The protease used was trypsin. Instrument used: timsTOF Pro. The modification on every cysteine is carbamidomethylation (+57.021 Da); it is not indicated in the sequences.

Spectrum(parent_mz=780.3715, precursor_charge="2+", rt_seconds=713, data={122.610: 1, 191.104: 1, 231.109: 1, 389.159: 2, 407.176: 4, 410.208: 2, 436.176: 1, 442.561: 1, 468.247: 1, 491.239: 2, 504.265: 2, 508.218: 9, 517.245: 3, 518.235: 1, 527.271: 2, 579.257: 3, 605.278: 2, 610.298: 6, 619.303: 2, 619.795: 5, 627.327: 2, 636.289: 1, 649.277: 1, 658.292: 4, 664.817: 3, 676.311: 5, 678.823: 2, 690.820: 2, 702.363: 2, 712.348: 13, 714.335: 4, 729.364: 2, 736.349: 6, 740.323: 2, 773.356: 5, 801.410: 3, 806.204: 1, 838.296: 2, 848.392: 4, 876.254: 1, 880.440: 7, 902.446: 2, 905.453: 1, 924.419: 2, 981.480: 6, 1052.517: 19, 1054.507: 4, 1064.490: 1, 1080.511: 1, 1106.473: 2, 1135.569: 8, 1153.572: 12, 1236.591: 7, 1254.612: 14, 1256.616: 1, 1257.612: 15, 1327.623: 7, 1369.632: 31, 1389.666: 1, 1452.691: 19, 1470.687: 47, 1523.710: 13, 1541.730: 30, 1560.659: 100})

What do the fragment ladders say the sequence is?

Neutral precursor mass: 1558.728 Da, from m/z 780.3715 at charge 2+.

Starting from water plus a proton (19.018), the y series reads from the C-terminus:
y2 191.104: +172.086 = a gap (could be A + T, in either order)
y4 407.176: +216.072 = a gap (could be D + T, or E + S, in either order)
y5 508.218: +101.042 = T
y6 579.257: +71.039 = A
y? 848.392: +269.135 = an unresolved gap
y? 1106.473: +258.081 = a gap consistent with E + E
The gap from the last y ion to the whole peptide (MH+) is 453.26, which corresponds to an unresolved gap

b series from the N-terminal end, starting value H+ (1.007):
b? 712.348: +711.341 = an unresolved gap
b? 880.440: +168.092 = a gap (could be A + P, in either order)
b? 981.480: +101.040 = T
b? 1052.517: +71.037 = A
b? 1153.572: +101.055 = T
b? 1254.612: +101.040 = T
b? 1369.632: +115.020 = D
b? 1470.687: +101.055 = T
MH+ less water exceeds the last b ion by 71.04, corresponding to A

These steps get as far as <gap 453.26><gap 258.081><gap 168.092>TATTDTA, leaving the gaps open.

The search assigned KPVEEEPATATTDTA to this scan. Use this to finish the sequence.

453.26 Da is KPVE, whose residues add up to 453.259.
258.081 Da is EE, whose residues add up to 258.085.
168.092 Da is PA, whose residues add up to 168.090.
Its calculated mass is 1558.736 Da, and the precursor gives 1558.728.

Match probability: 99%
Peak assignments: 1470.687 -> b14, 1369.632 -> b13, 1052.517 -> b10, 1452.691 -> b14-H2O, 1254.612 -> b12, 712.348 -> b6, 1153.572 -> b11, 508.218 -> y5, 1135.569 -> b11-H2O, 880.440 -> b8, 1236.591 -> b12-H2O, 981.480 -> b9, 676.311 -> b13-H2O^2+, 407.176 -> y4, 848.392 -> y9, 579.257 -> y6, 389.159 -> y4-H2O, 491.239 -> b9^2+, 619.303 -> b12-NH3^2+, 1106.473 -> y11, 191.104 -> y2